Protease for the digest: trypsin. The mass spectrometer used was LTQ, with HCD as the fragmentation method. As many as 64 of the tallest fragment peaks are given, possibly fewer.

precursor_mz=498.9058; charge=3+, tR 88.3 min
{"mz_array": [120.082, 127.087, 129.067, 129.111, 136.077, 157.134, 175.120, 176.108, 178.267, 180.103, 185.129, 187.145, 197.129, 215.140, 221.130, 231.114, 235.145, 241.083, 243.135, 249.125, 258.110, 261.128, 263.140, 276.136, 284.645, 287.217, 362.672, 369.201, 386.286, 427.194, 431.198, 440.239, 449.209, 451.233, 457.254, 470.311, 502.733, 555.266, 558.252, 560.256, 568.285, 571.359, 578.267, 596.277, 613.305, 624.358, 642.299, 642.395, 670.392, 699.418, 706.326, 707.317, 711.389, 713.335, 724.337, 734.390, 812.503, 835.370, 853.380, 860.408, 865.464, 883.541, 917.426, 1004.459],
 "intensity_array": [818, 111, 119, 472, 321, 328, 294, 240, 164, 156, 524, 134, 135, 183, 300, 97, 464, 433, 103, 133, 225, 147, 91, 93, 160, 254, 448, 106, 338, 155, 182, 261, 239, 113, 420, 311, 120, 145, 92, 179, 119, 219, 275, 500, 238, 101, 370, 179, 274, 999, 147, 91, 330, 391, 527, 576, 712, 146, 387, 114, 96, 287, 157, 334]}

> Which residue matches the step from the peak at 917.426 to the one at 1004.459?
The gap amounts to 87.033; the matching residue is serine (S) at residue mass 87.032.

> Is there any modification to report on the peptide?
Nope.

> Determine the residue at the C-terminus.
Arginine (R).

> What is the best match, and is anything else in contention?
  FTLESGFASDAGHR 0.99

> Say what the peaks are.
immonium F at 120.082, y1 at 175.120, a2 at 221.130, b2-H2O at 231.114, b2 at 249.125, internal GFA at 276.136, y3 at 369.201, y4 at 440.239, y10++ at 502.733, y5 at 555.266, y11-H2O++ at 558.252, y6 at 642.299, y7 at 713.335, y8 at 860.408, y9 at 917.426, y10 at 1004.459

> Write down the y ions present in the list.
y1, y3, y4, y5, y6, y7, y8, y9 and y10.

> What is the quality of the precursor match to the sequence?
m/z calculated: 498.9039. Resulting error: +3.8 ppm.

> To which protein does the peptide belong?
Hypothetical conserved protein (RHE_CH00811, Q2KC14), residues 35 to 48.